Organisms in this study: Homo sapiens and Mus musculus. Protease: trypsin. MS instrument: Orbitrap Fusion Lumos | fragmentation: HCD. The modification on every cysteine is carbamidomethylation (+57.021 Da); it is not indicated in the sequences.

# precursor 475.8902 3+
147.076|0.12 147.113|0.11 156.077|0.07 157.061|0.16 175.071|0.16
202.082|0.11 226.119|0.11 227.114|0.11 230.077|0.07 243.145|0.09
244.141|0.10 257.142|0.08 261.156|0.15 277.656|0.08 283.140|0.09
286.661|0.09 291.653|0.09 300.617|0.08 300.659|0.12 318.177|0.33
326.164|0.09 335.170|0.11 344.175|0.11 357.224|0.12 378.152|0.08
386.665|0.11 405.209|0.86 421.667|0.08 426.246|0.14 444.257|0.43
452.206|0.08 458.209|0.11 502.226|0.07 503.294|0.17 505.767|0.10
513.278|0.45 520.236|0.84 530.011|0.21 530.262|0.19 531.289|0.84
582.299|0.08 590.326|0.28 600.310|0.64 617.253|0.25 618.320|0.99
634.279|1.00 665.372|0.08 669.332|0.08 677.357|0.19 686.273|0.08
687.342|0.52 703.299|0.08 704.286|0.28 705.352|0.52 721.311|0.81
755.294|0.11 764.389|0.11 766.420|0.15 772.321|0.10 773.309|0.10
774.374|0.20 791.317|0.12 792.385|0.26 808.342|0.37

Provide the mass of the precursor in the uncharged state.
1424.649 Da, found by subtracting 1.00728 from the m/z and multiplying the difference by 3.

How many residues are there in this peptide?
A total of 14 residues.

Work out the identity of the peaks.
147.113 (y(1)), 261.156 (y(2)), 318.177 (y(3)), 405.209 (y(4)), 520.236 (y(5)), 634.279 (y(6)), 721.311 (y(7)), 808.342 (y(8)), 244.141 (b(2)), 357.224 (b(3)), 444.257 (b(4)), 531.289 (b(5)), 618.320 (b(6)), 705.352 (b(7)), 792.385 (b(8)), 243.145 (y(2)-18), 502.226 (y(5)-18), 617.253 (y(6)-17), 703.299 (y(7)-18), 704.286 (y(7)-17), 791.317 (y(8)-17), 227.114 (b(2)-17), 426.246 (b(4)-18), 513.278 (b(5)-18), 257.142 (b(5)-18^2+), 600.310 (b(6)-18), 300.659 (b(6)-18^2+), 687.342 (b(7)-18), 344.175 (b(7)-18^2+), 774.374 (b(8)-18), 503.294 (a(5)), 590.326 (a(6)), 677.357 (a(7)), 764.389 (a(8)), 147.076 (SS-28 internal), 157.061 (SS-18 internal), 175.071 (SS internal), 202.082 (SN internal), 230.077 (ND internal)

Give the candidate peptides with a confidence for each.
1. SRLSSSSSNDSGNK | 99%

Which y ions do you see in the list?
y1, y2, y3, y4, y5, y6, y7 and y8.

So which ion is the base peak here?
The annotation at m/z 634.279 is y(6), which stands for the last 6 residues (NDSGNK), charge 1+.

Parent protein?
Neuroblast differentiation-associated protein AHNAK (AHNAK, Q09666, Homo sapiens), residues 5860 to 5873.